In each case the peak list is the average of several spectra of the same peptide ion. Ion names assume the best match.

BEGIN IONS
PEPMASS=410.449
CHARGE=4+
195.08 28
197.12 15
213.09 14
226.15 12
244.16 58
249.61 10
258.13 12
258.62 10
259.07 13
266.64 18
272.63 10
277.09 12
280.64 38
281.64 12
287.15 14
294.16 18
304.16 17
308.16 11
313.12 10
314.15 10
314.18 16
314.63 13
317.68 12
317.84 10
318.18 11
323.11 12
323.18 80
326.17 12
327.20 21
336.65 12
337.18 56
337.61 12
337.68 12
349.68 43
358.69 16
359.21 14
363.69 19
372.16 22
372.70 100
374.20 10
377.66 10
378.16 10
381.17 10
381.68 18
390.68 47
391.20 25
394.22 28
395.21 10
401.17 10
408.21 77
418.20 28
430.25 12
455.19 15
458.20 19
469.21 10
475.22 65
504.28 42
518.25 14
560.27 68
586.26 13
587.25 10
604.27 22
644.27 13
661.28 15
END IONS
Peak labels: b4(2+) = 280.64 | b2 = 294.16 | y2 = 304.16 | b5(2+) = 337.18 | b5(2+) isotope = 337.68 | b6-H2O(2+) = 363.69 | b6(2+) = 372.70 | a3 = 395.21 | y3-NH3 = 401.17 | b7(2+) = 408.21 | y3 = 418.20 | y4-NH3 = 458.20 | y4 = 475.22 | b9(2+) = 518.25 | b4 = 560.27 | y5-H2O = 586.26 | y5 = 604.27 | y6-NH3 = 644.27 | y6 = 661.28
Top candidate: HREHIAAYGEGNER
Confidence: confident
Theoretical neutral mass: 1637.7659 Da; Share of listed intensity explained: 43%; Organism: Zea mays

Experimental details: Derived from Zea mays. The spectra were recorded with CID fragmentation.